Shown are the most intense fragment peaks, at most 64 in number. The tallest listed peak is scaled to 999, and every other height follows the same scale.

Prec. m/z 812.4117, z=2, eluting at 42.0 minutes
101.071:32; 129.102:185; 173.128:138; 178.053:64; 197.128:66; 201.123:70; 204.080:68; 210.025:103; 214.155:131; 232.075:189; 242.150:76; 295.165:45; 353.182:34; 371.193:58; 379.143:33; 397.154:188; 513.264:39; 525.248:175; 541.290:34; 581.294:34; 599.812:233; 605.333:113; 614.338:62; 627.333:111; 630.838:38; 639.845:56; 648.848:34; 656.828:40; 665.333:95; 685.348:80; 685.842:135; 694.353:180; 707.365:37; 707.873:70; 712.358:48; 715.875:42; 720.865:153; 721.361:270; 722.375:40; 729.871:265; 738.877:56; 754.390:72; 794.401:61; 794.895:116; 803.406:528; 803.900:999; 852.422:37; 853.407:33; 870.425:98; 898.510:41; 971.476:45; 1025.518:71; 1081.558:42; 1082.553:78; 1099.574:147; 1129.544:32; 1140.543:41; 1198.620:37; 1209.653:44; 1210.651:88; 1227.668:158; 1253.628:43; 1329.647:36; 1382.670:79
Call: QLEIDRDTKKC(+57.02)AF - very high
Precursor error: +0.1 ppm
Intensity explained: 72%
Taxon: Homo sapiens
Order not fixed by the main ion series: Q1-L2, R6-D7
Peak labels:
101.071:32 <a1+>; 129.102:185 <n/a>; 173.128:138 <n/a>; 178.053:64 <n/a>; 197.128:66 <n/a>; 201.123:70 <n/a>; 204.080:68 <internal C(+57.02)A-CO>; 210.025:103 <n/a>; 214.155:131 <a2+>; 232.075:189 <internal C(+57.02)A>; 242.150:76 <b2+>; 295.165:45 <n/a>; 353.182:34 <b3-H2O+>; 371.193:58 <b3+>; 379.143:33 <y3-H2O+>; 397.154:188 <y3+>; 513.264:39 <y8++>; 525.248:175 <y4+>; 541.290:34 <b9-H2O++>; 581.294:34 <b5-H2O+>; 599.812:233 <n/a>; 605.333:113 <b10-H2O++>; 614.338:62 <b10++>; 627.333:111 <n/a>; 630.838:38 <n/a>; 639.845:56 <n/a>; 648.848:34 <n/a>; 656.828:40 <n/a>; 665.333:95 <n/a>; 685.348:80 <b11-H2O++>; 685.842:135 <b11-NH3++>; 694.353:180 <b11++>; 707.365:37 <n/a>; 707.873:70 <n/a>; 712.358:48 <n/a>; 715.875:42 <n/a>; 720.865:153 <b12-H2O++>; 721.361:270 <b12-NH3++>; 722.375:40 <n/a>; 729.871:265 <b12++>; 738.877:56 <n/a>; 754.390:72 <y6+>; 794.401:61 <n/a>; 794.895:116 <n/a>; 803.406:528 <prec-H2O++>; 803.900:999 <prec-NH3++>; 852.422:37 <b7-H2O+>; 853.407:33 <b7-NH3+>; 870.425:98 <b7+>; 898.510:41 <n/a>; 971.476:45 <b8+>; 1025.518:71 <y8+>; 1081.558:42 <b9-H2O+>; 1082.553:78 <b9-NH3+>; 1099.574:147 <b9+>; 1129.544:32 <n/a>; 1140.543:41 <y9+>; 1198.620:37 <n/a>; 1209.653:44 <b10-H2O+>; 1210.651:88 <b10-NH3+>; 1227.668:158 <b10+>; 1253.628:43 <y10+>; 1329.647:36 <n/a>; 1382.670:79 <y11+>

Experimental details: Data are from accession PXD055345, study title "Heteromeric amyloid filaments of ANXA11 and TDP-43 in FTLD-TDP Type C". Sample from Homo sapiens. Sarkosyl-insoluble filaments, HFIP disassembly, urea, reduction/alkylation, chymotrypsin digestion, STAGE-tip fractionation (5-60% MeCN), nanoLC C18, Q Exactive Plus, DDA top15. Sample details: material: prefrontal cortex, sarkosyl-insoluble filament extract; clinical group: FTLD-TDP type C; extract: sarkosyl-insoluble, chymotrypsin digest; fraction: 2. The enzyme used for digestion was chymotrypsin. How were the spectra acquired? On Q Exactive Plus, using HCD.